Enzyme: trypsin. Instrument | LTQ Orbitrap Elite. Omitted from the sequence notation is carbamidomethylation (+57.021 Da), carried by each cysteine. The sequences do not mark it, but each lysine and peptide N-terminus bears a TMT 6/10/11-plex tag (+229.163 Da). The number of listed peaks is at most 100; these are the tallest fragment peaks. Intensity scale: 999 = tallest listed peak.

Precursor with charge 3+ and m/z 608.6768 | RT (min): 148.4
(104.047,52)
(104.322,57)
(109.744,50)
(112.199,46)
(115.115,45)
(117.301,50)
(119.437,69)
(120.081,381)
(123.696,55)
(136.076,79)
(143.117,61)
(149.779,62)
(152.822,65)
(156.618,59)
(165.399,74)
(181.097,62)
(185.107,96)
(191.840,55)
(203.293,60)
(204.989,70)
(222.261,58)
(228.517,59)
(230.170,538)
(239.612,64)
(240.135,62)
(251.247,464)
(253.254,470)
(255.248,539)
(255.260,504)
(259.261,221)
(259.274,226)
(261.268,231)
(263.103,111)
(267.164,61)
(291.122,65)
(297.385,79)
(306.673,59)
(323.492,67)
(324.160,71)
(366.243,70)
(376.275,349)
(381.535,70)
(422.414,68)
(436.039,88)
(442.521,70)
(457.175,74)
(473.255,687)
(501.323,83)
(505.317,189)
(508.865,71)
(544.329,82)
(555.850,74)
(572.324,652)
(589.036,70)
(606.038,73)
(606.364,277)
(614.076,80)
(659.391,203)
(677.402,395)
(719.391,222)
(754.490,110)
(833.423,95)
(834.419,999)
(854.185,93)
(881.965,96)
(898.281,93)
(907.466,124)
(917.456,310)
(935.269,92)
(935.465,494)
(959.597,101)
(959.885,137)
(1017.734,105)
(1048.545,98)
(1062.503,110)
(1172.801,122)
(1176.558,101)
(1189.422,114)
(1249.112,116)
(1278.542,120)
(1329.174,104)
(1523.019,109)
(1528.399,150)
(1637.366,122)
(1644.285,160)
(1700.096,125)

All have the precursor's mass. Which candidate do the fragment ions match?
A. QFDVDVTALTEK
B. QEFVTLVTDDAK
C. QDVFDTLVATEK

C fits best. b and y ions that find a matching peak: 5 for A, 1 for B and 10 for C.

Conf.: 99%
Peak labels:
834.419 → b5
473.255 → b2
572.324 → b3
230.170 → cleaved tag
935.465 → b6
677.402 → y4
120.081 → immonium F
376.275 → y1
917.456 → b6-H2O
606.364 → y3
719.391 → b4
659.391 → y4-H2O
505.317 → y2
907.466 → a6
1048.545 → b7
544.329 → a3